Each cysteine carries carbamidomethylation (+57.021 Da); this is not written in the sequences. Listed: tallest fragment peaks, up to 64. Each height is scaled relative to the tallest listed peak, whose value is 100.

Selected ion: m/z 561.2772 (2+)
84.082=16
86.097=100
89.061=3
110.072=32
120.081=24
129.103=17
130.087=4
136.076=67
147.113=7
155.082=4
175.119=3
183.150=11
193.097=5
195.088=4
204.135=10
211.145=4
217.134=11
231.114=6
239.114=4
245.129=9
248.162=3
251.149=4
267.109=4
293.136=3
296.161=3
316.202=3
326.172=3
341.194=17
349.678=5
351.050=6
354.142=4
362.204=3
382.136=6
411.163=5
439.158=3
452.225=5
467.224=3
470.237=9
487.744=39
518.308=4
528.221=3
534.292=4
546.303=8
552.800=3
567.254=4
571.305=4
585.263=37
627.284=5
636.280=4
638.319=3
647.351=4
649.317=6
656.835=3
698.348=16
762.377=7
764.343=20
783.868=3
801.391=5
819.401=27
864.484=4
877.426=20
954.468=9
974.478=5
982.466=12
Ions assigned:
- immonium K-NH3, 84.08
- immonium L/I, 86.10
- immonium F, 120.08
- y1-H2O, 129.10
- y1-NH3, 130.09
- y1, 147.11
- a2, 217.13
- b2, 245.13
- y2, 248.16
- internal PLD, 326.17
- y3, 362.20
- y9++, 487.74
- y5, 534.29
- y6, 649.32
- y7, 764.34
- y8, 877.43
- y9, 974.48
Best candidate: FPLDDATNTK
Probability: 0.99
Modified residues: none
Formula: C49H76N12O18
Precursor mass error: -0.2 ppm
Share of listed intensity explained: 42%
Protein match: Periodic tryptophan protein 1 (PWP1, P21304)
Protein positions: 453-462

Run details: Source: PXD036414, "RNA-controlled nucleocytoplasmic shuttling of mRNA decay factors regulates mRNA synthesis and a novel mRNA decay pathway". Organism of origin: Saccharomyces cerevisiae. Sample conditions: treatment: anti-FLAG pull-down (bait Xrn1-FLAG); extract: SDS-PAGE in-gel tryptic digest. Protease for the digest: trypsin. The measurements used Q Exactive as the mass spectrometer and HCD for fragmentation.